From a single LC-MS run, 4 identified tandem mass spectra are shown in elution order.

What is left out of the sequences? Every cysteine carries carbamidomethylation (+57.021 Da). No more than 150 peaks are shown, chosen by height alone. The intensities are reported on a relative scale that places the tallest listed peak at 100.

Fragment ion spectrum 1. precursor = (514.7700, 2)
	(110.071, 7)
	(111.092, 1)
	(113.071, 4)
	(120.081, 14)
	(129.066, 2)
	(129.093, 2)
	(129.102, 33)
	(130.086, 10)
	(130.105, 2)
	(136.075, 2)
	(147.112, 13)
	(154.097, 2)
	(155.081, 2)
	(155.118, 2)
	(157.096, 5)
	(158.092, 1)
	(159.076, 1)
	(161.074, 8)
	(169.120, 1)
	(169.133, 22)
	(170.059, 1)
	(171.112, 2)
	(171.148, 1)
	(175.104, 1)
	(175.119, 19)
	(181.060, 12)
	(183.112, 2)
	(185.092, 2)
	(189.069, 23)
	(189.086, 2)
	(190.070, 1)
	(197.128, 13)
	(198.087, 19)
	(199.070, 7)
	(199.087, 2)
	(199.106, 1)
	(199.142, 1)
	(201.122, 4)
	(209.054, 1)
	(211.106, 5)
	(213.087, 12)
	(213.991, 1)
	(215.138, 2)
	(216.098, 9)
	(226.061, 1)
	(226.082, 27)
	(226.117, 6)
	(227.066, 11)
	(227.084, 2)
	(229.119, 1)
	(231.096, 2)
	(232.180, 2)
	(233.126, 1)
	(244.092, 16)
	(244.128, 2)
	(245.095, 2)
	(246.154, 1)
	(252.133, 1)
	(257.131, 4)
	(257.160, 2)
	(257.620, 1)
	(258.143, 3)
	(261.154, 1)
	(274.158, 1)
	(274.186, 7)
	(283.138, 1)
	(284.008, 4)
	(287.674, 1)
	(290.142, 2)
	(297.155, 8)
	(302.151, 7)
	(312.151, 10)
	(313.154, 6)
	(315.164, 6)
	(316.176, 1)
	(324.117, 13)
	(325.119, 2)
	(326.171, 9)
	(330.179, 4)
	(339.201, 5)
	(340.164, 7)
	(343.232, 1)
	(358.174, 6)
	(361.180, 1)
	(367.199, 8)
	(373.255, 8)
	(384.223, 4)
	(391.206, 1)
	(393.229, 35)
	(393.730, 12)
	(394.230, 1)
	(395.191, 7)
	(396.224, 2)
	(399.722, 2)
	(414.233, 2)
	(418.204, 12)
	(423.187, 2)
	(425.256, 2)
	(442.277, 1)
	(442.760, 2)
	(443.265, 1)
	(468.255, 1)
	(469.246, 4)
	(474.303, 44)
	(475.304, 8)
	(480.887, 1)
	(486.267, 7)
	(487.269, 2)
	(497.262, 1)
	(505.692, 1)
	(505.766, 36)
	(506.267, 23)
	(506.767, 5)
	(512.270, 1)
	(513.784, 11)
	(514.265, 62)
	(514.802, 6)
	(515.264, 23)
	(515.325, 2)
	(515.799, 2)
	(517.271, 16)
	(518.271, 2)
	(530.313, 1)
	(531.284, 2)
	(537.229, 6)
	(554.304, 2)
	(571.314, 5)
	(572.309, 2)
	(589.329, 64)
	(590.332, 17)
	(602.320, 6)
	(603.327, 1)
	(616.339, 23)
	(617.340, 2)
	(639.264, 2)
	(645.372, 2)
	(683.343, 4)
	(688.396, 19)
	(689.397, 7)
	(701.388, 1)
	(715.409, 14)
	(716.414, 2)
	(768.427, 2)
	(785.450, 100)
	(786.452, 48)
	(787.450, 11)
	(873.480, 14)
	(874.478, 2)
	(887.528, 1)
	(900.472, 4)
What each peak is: 785.450 is y7; 589.329 is y5; 786.452 is y7 13C; 474.303 is y4; 505.766 is prec-H2O(2+); 393.229 is y7(2+); 226.082 is b2-H2O; 506.267 is prec-H2O(2+) 13C; 169.133 is internal-PV-CO; 688.396 is y6; 175.119 is y1; 590.332 is y5 13C; 244.092 is b2; 197.128 is internal-PV; 324.117 is b3-NH3; 393.730 is y7(2+) 13C; 213.087 is internal-DP; 787.450 is y7 13C2; 227.066 is b2-NH3; 216.098 is a2; 475.304 is y4 13C; 373.255 is y3; 274.186 is y2; 689.397 is y6 13C; 537.229 is b5-H2O; 571.314 is y5-H2O; 506.767 is prec-H2O(2+) 13C2; 201.122 is internal-TV; 384.223 is y7-H2O(2+); 900.472 is y8; 768.427 is y7-NH3; 245.095 is b2 13C; 423.187 is b4-NH3; 325.119 is b3-NH3 13C; 257.160 is y2-NH3; 185.092 is internal-DP-CO; 639.264 is b6-NH3; 183.112 is internal-TV-H2O; 227.084 is b2-H2O 13C; 512.270 is internal-PVDTV; 394.230 is y7(2+) 13C2; 171.148 is internal-VV-CO; 158.092 is y1-NH3; 199.142 is internal-VV
Leading candidate: QDPVDTVVR, probability 99%
Precursor neutral mass: 1027.525 Da
Residues the ladder does not order: none

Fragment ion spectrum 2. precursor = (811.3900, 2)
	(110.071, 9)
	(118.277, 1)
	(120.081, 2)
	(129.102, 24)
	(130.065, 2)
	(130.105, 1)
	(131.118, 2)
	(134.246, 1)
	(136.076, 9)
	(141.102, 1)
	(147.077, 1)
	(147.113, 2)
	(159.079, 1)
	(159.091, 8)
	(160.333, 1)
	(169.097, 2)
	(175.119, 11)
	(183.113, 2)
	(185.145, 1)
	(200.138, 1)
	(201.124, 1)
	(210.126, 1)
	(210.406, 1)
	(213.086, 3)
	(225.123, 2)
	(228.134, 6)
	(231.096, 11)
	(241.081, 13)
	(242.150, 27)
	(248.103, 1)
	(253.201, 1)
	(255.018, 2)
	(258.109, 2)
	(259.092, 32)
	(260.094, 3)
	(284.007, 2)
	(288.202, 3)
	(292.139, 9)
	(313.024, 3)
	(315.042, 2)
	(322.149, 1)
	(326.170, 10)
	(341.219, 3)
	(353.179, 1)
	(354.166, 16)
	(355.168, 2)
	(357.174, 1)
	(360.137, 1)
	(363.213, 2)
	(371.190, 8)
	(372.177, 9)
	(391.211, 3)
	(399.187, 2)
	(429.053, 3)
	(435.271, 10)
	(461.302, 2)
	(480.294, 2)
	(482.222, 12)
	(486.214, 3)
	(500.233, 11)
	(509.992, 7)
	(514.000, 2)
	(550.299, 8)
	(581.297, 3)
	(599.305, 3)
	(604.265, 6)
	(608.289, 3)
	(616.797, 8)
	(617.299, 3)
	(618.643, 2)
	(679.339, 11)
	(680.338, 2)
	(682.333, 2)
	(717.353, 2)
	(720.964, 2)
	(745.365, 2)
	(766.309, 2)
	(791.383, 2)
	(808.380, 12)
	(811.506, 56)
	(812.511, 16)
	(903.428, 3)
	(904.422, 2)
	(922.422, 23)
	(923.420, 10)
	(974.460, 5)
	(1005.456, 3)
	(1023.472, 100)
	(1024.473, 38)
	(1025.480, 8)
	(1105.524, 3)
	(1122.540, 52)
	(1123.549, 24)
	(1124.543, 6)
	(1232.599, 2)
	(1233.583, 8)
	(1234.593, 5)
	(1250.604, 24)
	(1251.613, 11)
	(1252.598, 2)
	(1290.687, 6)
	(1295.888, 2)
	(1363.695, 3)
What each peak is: 1023.472 is y8; 1122.540 is y9; 1024.473 is y8 13C; 259.092 is b2; 242.150 is internal-IQ; 1250.604 is y10; 1123.549 is y9 13C; 922.422 is y7; 354.166 is b3-H2O; 241.081 is b2-H2O; 482.222 is b4-H2O; 808.380 is y6; 679.339 is y5; 231.096 is a2; 500.233 is b4; 1251.613 is y10 13C; 175.119 is y1; 923.420 is y7 13C; 435.271 is y3; 372.177 is b3; 616.797 is y10-H2O(2+); 1233.583 is y10-NH3; 550.299 is y4; 1025.480 is y8 13C2; 371.190 is internal-EIQ; 1124.543 is y9 13C2; 228.134 is internal-QV; 1234.593 is y10-NH3 13C; 1005.456 is y8-H2O; 341.219 is internal-IQV; 260.094 is b2 13C; 1105.524 is y9-NH3; 1363.695 is y11; 617.299 is y10-H2O(2+) 13C; 288.202 is y2; 581.297 is b5-H2O; 599.305 is b5; 1232.599 is y10-H2O; 355.168 is b3-H2O 13C; 680.338 is y5 13C; 183.113 is internal-VT-H2O; 120.081 is imm F; 353.179 is internal-EIQ-H2O; 201.124 is internal-VT; 200.138 is internal-QV-CO
Leading candidate: EEIQVTNEEDFIR, probability 99%
Precursor neutral mass: 1620.765 Da
Residues the ladder does not order: none

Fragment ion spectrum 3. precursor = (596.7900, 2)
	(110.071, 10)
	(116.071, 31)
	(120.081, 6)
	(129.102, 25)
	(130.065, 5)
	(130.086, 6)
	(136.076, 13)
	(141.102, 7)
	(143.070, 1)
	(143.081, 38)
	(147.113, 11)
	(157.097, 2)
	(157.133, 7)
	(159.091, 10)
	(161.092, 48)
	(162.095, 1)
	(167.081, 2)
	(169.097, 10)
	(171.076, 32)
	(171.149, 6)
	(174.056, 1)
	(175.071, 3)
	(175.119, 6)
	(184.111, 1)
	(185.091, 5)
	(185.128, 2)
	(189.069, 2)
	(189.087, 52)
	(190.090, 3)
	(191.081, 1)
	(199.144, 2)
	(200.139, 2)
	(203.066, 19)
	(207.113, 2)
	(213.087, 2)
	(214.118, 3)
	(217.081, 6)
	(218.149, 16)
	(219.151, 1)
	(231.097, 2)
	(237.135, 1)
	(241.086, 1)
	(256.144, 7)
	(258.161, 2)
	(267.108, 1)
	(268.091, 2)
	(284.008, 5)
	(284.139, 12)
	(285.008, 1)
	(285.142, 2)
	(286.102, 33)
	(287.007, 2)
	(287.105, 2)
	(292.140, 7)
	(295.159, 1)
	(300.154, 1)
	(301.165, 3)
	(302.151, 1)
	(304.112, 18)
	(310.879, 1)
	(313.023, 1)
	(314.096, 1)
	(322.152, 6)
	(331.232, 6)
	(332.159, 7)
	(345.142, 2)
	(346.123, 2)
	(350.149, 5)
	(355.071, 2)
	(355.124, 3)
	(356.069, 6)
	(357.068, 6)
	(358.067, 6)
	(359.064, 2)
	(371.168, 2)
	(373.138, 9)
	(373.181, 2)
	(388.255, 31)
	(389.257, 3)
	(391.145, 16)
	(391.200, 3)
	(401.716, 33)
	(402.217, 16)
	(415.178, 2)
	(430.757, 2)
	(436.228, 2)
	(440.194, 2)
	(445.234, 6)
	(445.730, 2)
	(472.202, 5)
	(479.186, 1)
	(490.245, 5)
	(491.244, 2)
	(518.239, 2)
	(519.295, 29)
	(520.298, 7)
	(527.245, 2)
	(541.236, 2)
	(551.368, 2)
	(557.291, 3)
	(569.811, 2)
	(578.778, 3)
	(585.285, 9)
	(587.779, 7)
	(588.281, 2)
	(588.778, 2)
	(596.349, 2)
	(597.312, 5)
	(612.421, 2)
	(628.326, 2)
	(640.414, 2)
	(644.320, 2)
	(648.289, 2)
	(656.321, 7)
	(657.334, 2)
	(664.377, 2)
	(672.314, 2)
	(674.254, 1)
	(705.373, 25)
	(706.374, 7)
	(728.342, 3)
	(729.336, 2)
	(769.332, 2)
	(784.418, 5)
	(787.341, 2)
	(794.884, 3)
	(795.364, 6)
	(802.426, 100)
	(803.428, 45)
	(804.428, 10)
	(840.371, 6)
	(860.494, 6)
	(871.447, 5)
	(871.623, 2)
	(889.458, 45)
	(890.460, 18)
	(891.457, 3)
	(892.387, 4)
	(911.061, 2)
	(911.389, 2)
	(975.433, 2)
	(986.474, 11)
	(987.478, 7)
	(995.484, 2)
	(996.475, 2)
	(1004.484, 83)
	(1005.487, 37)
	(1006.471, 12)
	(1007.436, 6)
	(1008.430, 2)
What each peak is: 802.426 is y7; 1004.484 is y9; 189.087 is b2; 161.092 is a2; 889.458 is y8; 803.428 is y7 13C; 1005.487 is y9 13C; 286.102 is b3-H2O; 401.716 is y7(2+); 171.076 is b2-H2O; 388.255 is y4; 519.295 is y5; 129.102 is y1-H2O; 705.373 is y6; 203.066 is internal-DS; 890.460 is y8 13C; 304.112 is b3; 391.145 is b4; 402.217 is y7(2+) 13C; 218.149 is y2; 284.139 is internal-PW; 986.474 is y9-H2O; 147.113 is y1; 159.091 is imm W; 804.428 is y7 13C2; 373.138 is b4-H2O; 585.285 is internal-PWMGL; 656.321 is internal-PWMGLA; 706.374 is y6 13C; 587.779 is prec-H2O(2+); 987.478 is y9-H2O 13C; 157.133 is internal-LA-CO; 256.144 is internal-PW-CO; 520.298 is y5 13C; 445.234 is y8(2+); 331.232 is y3; 130.086 is y1-NH3; 217.081 is internal-TD; 185.091 is internal-SP; 472.202 is internal-PWMG; 871.447 is y8-H2O; 175.071 is internal-DS-CO; 389.257 is y4 13C; 190.090 is b2 13C; 891.457 is y8 13C2; 415.178 is internal-PWM; 371.168 is internal-SPW; 588.281 is prec-H2O(2+) 13C; 287.105 is b3-H2O 13C; 185.128 is internal-LA; 189.069 is internal-MG; 436.228 is y8-H2O(2+); 157.097 is internal-SP-CO; 200.139 is y2-H2O; 588.778 is prec-H2O(2+) 13C2; 167.081 is internal-SP-H2O; 285.142 is internal-PW 13C; 302.151 is internal-MGL; 162.095 is a2 13C; 219.151 is y2 13C
Leading candidate: STDSPWMGLAK, probability 90%
Precursor neutral mass: 1191.565 Da
Residues the ladder does not order: S1-T2

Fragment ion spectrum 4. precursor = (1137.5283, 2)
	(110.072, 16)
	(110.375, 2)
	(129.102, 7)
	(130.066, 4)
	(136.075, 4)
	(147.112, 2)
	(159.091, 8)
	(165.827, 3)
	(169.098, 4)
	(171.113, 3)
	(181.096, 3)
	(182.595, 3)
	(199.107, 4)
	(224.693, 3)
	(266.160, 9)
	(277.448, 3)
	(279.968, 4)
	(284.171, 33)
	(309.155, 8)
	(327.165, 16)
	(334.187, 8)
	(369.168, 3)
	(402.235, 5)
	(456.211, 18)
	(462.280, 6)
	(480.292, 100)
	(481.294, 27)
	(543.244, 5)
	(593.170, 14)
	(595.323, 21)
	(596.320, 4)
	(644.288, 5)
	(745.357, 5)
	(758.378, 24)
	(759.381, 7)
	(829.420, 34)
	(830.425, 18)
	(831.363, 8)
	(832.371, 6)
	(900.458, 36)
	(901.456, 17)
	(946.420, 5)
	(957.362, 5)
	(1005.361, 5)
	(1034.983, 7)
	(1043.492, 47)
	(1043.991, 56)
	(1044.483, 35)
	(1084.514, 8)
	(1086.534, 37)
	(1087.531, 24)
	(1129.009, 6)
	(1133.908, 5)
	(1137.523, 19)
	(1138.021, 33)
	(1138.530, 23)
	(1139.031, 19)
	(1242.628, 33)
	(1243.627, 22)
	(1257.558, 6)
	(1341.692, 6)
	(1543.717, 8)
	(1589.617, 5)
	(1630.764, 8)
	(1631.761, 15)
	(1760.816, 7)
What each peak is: 480.292 is y4; 1086.534 is y9; 900.458 is y8; 829.420 is y7; 284.171 is y2; 1242.628 is y11; 1138.021 is prec(2+) 13C; 481.294 is y4 13C; 1087.531 is y9 13C; 758.378 is y6; 1138.530 is prec(2+) 13C2; 1243.627 is y11 13C; 595.323 is y5; 1139.031 is prec(2+) 13C3; 1137.523 is prec(2+); 456.211 is b4; 830.425 is y7 13C; 901.456 is y8 13C; 110.072 is imm H; 327.165 is internal-PTQ; 266.160 is y2-H2O; 159.091 is imm W; 309.155 is internal-PTQ-H2O; 334.187 is internal-PVH; 759.381 is y6 13C; 129.102 is y1-H2O; 1341.692 is y12; 1129.009 is prec-NH3(2+); 462.280 is y4-H2O; 543.244 is internal-PTQES; 199.107 is a2; 136.075 is imm Y; 147.112 is y1
Leading candidate: (ac)-SPTQESCTVGVWAAYDPVHK, probability 99%
Precursor neutral mass: 2273.042 Da
Residues the ladder does not order: S1-Q4, E5-T8, G10-V11, P17-V18

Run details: The biological material was derived from Homo sapiens. Ions fragmented via HCD.